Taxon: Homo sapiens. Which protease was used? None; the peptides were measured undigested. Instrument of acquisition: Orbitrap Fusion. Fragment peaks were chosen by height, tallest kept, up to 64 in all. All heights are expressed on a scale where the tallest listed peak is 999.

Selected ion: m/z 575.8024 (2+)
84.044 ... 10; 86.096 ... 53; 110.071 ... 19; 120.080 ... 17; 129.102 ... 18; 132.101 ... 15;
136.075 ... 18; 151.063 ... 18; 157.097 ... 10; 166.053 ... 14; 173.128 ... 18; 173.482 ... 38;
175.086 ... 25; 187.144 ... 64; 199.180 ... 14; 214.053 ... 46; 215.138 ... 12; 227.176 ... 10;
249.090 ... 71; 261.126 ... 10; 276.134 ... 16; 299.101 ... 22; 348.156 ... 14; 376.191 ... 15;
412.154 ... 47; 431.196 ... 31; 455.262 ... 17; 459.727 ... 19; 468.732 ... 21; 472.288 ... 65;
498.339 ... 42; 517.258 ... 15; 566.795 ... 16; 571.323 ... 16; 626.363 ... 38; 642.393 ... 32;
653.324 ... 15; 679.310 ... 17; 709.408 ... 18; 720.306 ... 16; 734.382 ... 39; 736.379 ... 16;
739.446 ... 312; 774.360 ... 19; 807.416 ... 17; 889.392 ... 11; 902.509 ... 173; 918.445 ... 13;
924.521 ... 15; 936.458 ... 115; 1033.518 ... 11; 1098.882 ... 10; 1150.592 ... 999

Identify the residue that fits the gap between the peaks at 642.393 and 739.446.
The peaks are 97.053 apart, matching proline (P) with residue mass 97.053.

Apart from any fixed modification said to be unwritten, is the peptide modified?
Yes, it is modified: oxidation on M2.

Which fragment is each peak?
86.096 L/I immonium; 132.101 y1+; 136.075 Y immonium; 249.090 b2+; 348.156 b3-CH4SO+; 412.154 b3+; 455.262 y4-NH3+; 472.288 y4+; 566.795 prec-H2O++; 642.393 y6+; 679.310 b6+; 739.446 y7+; 902.509 y8+; 1150.592 prec+

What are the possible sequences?
TM[Oxidation]YPGLPSRL - 99%

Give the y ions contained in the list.
y1, y4, y6, y7 and y8.

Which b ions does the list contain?
b2, b3 and b6.